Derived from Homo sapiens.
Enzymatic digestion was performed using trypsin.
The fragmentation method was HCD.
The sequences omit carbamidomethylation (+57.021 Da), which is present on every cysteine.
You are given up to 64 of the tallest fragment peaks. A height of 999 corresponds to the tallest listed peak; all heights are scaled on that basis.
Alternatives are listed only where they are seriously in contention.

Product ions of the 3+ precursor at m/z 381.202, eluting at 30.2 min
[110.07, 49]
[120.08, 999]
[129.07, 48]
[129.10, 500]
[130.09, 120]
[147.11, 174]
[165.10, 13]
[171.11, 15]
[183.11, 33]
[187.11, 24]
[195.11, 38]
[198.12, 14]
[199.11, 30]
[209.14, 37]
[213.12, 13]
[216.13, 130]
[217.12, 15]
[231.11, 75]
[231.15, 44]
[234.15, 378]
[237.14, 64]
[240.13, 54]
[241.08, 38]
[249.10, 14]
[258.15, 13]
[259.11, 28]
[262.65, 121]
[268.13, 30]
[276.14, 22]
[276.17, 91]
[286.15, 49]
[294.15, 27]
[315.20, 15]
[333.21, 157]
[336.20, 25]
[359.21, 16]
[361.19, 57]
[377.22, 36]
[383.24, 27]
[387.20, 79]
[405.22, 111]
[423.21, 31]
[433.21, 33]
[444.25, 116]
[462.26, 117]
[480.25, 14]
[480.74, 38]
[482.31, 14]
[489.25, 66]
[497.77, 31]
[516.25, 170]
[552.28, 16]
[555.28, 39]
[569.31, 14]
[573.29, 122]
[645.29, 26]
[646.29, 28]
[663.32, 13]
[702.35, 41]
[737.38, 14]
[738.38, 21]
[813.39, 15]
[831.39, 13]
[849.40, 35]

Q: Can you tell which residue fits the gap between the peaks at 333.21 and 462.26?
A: Here the gap is 129.05, a match for glutamate (E) with its residue mass of 129.04.

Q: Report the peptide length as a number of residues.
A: 9 amino acid residues.

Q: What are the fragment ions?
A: 147.11 -> y1 +K, 234.15 -> y2 +S, 333.21 -> y3 +V, 462.26 -> y4 +E, 737.38 -> y6 +FQ, 497.77 -> y8(2+) +KE, 276.17 -> b2 +FK, 405.22 -> b3 +E, 552.28 -> b4 +F, 129.10 -> y1-18, 130.09 -> y1-17, 216.13 -> y2-18, 217.12 -> y2-17, 315.20 -> y3-18, 444.25 -> y4-18, 573.29 -> y5-17, 849.40 -> y7-17, 489.25 -> y8-17(2+), 387.20 -> b3-18, 268.13 -> b4-17(2+), 663.32 -> b5-17, 377.22 -> a3, 187.11 -> internal VS, 240.13 -> internal KE-18, 258.15 -> internal KE, 276.14 -> internal FQ, 120.08 -> immonium F

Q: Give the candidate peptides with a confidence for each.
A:
1) FKEFQEVSK	near certain

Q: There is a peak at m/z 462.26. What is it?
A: The m/z 462.26 peak is y4, meaning the last 4 residues (EVSK), charge 1+.

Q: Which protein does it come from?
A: Dystonin (DST, Q03001), residues 5064 to 5072.

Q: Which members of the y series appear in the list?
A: y1, y2, y3, y4, y6 and y8.

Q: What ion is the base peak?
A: The m/z 120.08 peak is immonium F, meaning the immonium ion of phenylalanine.